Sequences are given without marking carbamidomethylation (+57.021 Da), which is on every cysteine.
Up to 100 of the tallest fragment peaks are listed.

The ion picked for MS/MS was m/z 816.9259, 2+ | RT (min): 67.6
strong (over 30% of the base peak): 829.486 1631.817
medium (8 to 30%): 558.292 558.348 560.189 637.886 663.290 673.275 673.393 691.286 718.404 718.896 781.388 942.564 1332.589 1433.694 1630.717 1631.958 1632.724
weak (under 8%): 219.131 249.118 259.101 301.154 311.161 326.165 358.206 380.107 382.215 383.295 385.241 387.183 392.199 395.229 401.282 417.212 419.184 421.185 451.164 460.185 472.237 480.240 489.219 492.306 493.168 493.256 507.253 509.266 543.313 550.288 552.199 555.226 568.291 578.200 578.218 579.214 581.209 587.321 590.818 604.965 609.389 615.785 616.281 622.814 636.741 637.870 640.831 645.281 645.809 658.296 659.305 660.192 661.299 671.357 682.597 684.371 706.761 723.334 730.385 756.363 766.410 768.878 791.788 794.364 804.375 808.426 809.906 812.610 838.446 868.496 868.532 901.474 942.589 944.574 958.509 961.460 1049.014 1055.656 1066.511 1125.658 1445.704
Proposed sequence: EFDGEILGVNGTLIR
Assignment confidence: 90%
Formula: C72H117N19O24 | Intensity explained: 22% | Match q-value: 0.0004 | Order taken from the database: E1-E5, G8-V9, N10-T12, L13-R15
Marked peaks: y3 +LIR 401.282; y6 +NGT 673.393; y8 +GV 829.486; y9 +L 942.564; y10 +I 1055.656; b5 578.218; b6 +I 691.286; b7 +L 804.375; b2-H2O 259.101; b5-H2O 560.189; b6-H2O 673.275; a2 249.118; a6 663.290; precursor-NH3²⁺ 808.426

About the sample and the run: Digestion protease: trypsin.